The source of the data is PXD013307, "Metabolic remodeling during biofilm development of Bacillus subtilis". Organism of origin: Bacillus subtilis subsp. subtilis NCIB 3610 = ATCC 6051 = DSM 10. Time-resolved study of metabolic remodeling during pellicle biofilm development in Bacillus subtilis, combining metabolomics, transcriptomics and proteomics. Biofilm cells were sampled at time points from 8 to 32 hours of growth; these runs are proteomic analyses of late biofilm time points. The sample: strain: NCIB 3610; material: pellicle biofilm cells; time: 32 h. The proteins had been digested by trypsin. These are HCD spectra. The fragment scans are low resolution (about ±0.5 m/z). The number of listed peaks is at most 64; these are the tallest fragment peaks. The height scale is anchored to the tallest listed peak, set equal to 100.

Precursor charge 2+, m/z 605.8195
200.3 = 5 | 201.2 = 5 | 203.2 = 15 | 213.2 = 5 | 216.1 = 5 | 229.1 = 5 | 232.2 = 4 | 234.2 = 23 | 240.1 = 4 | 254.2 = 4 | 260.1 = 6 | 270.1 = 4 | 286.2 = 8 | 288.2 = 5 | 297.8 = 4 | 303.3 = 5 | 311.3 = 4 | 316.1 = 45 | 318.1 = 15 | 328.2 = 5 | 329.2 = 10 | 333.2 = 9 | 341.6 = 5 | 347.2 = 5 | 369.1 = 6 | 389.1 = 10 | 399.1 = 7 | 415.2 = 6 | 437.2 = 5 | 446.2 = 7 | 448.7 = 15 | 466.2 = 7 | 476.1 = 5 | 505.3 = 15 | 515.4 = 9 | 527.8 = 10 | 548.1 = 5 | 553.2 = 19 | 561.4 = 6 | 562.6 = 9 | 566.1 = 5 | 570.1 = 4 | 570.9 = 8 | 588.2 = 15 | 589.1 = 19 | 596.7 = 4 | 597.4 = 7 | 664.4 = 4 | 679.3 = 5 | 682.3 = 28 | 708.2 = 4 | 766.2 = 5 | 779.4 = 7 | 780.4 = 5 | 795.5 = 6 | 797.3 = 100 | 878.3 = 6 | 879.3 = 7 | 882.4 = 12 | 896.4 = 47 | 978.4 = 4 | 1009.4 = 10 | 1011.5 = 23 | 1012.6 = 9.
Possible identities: {"AKESSFDIVSK": "99%"}
Molecular formula: C53H87N13O19 | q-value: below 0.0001 | Organism: Bacillus subtilis | Order taken from the database: A1-K2, S5-D7, S10-K11
What each peak is:
y2-H2O: 216.1
y2: 234.2
b3-H2O: 311.3
y3-NH3: 316.1
b3: 329.2
y3: 333.2
b4-NH3: 399.1
y4: 446.2
y7: 795.5
y8: 882.4
y9: 1011.5
y9 13C: 1012.6